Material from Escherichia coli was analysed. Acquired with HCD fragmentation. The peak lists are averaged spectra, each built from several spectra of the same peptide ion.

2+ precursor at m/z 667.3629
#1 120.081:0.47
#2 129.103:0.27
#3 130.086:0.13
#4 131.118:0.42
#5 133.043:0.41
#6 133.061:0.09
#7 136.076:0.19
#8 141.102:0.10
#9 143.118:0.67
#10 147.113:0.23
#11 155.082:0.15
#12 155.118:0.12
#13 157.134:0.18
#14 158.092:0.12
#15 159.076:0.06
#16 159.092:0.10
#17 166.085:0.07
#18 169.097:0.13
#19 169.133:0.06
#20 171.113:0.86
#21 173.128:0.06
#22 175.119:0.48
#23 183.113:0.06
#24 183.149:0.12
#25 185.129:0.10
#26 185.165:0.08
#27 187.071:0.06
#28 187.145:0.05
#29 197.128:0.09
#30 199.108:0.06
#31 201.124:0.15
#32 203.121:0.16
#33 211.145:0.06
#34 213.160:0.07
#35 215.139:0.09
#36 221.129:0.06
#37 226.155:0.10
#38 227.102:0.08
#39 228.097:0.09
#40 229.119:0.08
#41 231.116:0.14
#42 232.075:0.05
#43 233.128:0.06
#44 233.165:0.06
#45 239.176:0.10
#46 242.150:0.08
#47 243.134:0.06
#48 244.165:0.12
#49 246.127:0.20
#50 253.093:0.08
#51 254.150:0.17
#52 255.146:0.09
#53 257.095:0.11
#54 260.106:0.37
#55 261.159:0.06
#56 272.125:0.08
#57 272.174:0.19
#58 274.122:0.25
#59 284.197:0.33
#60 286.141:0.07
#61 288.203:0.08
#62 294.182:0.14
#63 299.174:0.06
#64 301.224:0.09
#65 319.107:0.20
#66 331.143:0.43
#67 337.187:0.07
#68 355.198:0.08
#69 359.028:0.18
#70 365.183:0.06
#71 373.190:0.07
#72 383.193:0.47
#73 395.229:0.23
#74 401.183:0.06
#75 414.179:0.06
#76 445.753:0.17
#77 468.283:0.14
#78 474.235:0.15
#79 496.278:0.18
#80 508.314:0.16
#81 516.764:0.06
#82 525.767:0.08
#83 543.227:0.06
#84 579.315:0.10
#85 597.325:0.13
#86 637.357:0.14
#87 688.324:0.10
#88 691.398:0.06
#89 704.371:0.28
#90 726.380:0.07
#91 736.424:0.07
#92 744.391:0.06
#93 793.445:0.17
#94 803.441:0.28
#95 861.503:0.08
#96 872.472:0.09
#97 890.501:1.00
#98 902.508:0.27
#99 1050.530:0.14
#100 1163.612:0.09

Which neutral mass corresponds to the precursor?
In daltons, 1332.711, from (m/z − 1.00728) × 2.

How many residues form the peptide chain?
12 amino acid residues.

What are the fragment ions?
m/z 147.113: y1
m/z 294.182: y2
m/z 395.229: y3
m/z 508.314: y4
m/z 637.357: y5
m/z 736.424: y6
m/z 793.445: y7
m/z 890.501: y8
m/z 445.753: y8^2
m/z 1050.530: y9
m/z 525.767: y9^2
m/z 1163.612: y10
m/z 171.113: b2
m/z 284.197: b3
m/z 129.103: y1-H2O
m/z 130.086: y1-NH3
m/z 516.764: y9-H2O^2
m/z 143.118: a2
m/z 254.150: int. PGV
m/z 286.141: int. GVE
m/z 373.190: int. VLC[+57.0215]
m/z 383.193: int. PGVE
m/z 414.179: int. C[+57.0215]PGV
m/z 496.278: int. PGVEI
m/z 597.325: int. PGVEIT
m/z 120.081: imm. F
m/z 133.043: imm. C(cam)

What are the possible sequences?
AVLC[+57.0215]PGVEITFK (99%)

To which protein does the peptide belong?
DNA topoisomerase 4 subunit B (parE, P20083), residues 192 to 203.

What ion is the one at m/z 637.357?
What appears at m/z 637.357 is y5, namely the last 5 residues (EITFK), charge 1+.

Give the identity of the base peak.
The ion at m/z 890.501 is y8, corresponding to the last 8 residues (PGVEITFK), charge 1+.